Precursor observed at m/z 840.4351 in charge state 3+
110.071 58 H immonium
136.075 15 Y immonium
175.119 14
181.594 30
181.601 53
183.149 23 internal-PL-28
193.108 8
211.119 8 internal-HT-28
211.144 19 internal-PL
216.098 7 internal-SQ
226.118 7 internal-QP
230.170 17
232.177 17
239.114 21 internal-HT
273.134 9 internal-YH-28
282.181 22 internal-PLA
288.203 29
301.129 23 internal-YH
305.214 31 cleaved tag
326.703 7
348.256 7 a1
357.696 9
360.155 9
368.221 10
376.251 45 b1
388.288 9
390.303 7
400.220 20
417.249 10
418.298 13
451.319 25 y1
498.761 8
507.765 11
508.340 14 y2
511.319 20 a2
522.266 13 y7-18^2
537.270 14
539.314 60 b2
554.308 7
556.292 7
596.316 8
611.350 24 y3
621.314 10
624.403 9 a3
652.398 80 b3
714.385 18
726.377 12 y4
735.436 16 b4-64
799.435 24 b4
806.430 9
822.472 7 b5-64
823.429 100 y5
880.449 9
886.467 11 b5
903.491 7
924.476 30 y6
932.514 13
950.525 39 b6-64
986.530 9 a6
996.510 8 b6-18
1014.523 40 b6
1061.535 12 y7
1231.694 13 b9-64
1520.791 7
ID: [TMTpro]-AYLM[Oxidation]SQPLAYHTPDCGK[TMTpro] (0.99)
Molecular formula: C100[13C]14H177N23[15N]4O32S2; Precursor error: -0.4 ppm; Matched intensity: 69%

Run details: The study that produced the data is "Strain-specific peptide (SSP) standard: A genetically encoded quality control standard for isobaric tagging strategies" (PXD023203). Source species: Mus musculus. Conditions of this sample: material: liver; mixed channels: liver from 8 mouse strains (129S1/SvImJ, A/J, C57BL/6J, CAST/EiJ, NOD/ShiLtJ, NZO/HlLtJ, PWK/PhJ, WSB/EiJ). Enzyme used for proteolysis: trypsin. Instrument = Orbitrap Eclipse; fragmentation = HCD.